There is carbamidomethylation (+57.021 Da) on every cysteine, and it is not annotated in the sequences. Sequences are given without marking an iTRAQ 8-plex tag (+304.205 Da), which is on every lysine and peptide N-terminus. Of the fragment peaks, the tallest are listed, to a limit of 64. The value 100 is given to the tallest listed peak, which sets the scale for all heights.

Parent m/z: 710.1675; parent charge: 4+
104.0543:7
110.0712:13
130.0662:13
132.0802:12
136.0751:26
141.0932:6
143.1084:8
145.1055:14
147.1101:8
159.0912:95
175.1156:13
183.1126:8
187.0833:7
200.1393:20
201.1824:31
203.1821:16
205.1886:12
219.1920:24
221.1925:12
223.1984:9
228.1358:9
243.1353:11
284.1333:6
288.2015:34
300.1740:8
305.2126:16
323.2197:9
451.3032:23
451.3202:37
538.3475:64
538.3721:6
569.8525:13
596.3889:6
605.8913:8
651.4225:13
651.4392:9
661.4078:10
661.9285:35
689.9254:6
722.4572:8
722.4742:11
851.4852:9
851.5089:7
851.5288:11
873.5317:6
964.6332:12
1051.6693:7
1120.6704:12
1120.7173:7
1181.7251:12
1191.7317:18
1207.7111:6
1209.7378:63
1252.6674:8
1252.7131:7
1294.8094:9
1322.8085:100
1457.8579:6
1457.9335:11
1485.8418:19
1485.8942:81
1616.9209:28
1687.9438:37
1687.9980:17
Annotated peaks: y1+ 451.3202, y2+ 538.3475, y3+ 651.4392, y4+ 722.4742, y5+ 851.5089, b4+ 964.6332, b5+ 1051.6693, b6++ 569.8525, b7+ 1209.7378, b8+ 1322.8085, b8++ 661.9285, b9+ 1485.8942, b10+ 1616.9209, b11+ 1687.9438, b7-H2O+ 1191.7317, int. LE 243.1353, imm. M 104.0543, imm. Y 136.0751, imm. W 159.0912, intact tag 305.2126
Sequences that fit:
* KGAVSSALYMAWLEALSK (confidence 0.90)
Theoretical neutral mass: 2836.6289 Da | Precursor mass error: +4.2 ppm | Intensity explained: 57% | Source protein: Solute carrier family 12 member 2 (SLC12A2, A0ABI7YV03) | Location: 1167-1184 | Protein's organism: Felis catus | Precursor neutral mass: 2836.641 Da

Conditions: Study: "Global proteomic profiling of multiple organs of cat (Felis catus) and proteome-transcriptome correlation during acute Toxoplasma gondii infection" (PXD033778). The biological source of the sample is Felis catus. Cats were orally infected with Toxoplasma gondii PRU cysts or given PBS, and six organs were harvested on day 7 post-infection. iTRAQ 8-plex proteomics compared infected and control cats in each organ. Experimental condition: time: 7 days post-infection. The digest was prepared with trypsin. The experiment used TripleTOF 5600 as its mass spectrometer.